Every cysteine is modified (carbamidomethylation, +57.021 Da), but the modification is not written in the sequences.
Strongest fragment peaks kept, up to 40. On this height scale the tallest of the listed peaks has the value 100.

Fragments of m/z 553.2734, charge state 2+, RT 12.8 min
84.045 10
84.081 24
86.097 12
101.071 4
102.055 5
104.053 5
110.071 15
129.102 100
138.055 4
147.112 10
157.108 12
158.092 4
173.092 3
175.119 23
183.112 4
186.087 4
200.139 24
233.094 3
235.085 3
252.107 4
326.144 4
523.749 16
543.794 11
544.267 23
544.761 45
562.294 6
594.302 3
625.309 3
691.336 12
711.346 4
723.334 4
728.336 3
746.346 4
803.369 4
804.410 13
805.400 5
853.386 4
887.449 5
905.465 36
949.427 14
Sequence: RPEEFSGQR
Conf.: secure
Formula: C46H72N16O16
Calculated monoisotopic mass: 1104.5312 Da
Error: +0.9 ppm
Share of listed intensity explained: 32%
Bond coverage: 6 of 8
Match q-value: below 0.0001
Protein match: Flavin-containing monooxygenase (A0A7M6UVP6)
Position in protein: 194-202
Species: Nasonia vitripennis
Measured neutral mass: 1104.532 Da
Peak identities: 84.05 Imm-E-H2O; 101.07 Imm-Q; 102.06 Imm-E; 157.11 y1-H2O; 158.09 y1-NH3; 175.12 y1; 544.27 precursor-H2O++; 544.76 precursor-NH3++; 594.30 y5; 723.33 y6; 728.34 b6-H2O; 746.35 b6; 803.37 b7; 949.43 y8

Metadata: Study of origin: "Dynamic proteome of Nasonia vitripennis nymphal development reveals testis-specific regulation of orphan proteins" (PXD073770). Species of origin: Nasonia vitripennis. Protease for the digest: trypsin. The instrument was Q Exactive HF.